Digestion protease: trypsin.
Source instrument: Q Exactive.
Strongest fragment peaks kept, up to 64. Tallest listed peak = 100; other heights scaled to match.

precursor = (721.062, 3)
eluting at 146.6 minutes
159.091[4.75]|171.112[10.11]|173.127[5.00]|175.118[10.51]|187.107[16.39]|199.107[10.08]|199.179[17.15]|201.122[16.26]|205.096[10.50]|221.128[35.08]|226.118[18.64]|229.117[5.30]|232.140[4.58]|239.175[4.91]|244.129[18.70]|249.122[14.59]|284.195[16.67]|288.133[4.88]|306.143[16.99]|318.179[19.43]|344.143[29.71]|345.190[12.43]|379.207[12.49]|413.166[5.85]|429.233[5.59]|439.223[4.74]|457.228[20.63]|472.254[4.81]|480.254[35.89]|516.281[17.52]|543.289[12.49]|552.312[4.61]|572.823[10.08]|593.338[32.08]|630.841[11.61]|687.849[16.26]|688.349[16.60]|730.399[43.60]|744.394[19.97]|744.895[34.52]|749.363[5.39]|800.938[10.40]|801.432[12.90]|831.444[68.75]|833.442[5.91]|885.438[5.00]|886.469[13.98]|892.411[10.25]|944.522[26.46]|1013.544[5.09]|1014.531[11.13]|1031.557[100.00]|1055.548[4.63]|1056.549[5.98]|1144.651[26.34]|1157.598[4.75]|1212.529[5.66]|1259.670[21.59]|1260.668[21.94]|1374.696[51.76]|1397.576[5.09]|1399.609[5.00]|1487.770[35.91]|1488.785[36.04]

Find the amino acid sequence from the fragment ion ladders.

The 3+ precursor at m/z 721.062 corresponds to a neutral mass of 2160.164 Da.

The y series goes from the C-terminus, and its starting value is water plus a proton (19.018):
y1 175.118: +156.100 = R
y2 232.140: +57.022 = G
y3 379.207: +147.067 = F
y4 480.254: +101.047 = T
y5 593.338: +113.084 = L/I
y6 730.399: +137.061 = H
y7 831.444: +101.045 = T
y8 944.522: +113.078 = L/I
y9 1031.557: +87.035 = S
y10 1144.651: +113.094 = L/I
y11 1259.670: +115.019 = D
y12 1374.696: +115.026 = D
y13 1487.770: +113.074 = L/I
From the end of the y ladder to the whole peptide (MH+): 673.40 = unidentified residues

The steps fix <673.40>LDDLSLTHLTFGR, where a mass stands for residues that they leave open. Any L could be I.

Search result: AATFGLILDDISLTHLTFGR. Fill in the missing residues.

AATFGLI weighs 673.380, for the gap of 673.40.
The peptide's calculated mass is 2160.158 Da.

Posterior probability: 0.99
Assignments: {"y9": 1031.557, "y7": 831.444, "y12": 1374.696, "y6": 730.399, "y13 isotope": 1488.785, "y13": 1487.770, "y4": 480.254, "int. TF-CO": 221.128, "y13++ isotope": 744.895, "y5": 593.338, "int. LDD": 344.143, "y8": 944.522, "y10": 1144.651, "y11 isotope": 1260.668, "y11": 1259.670, "int. ILDD": 457.228, "y13++": 744.394, "int. FGL": 318.179, "b3": 244.129, "b3-H2O": 226.118, "y9++": 516.281, "int. TFG": 306.143, "int. GLI": 284.195, "y12++ isotope": 688.349, "int. IS": 201.122, "y12++": 687.849, "int. TF": 249.122, "y14++ isotope": 801.432, "y3": 379.207, "b6-H2O": 543.289, "y9-NH3": 1014.531, "y1": 175.118, "int. FG": 205.096, "y14++": 800.938, "int. GL": 171.112, "y10++": 572.823, "int. DISL": 429.233, "int. LD": 229.117, "y9-H2O": 1013.544, "int. IS-CO": 173.127, "int. TFG-H2O": 288.133, "y2": 232.140}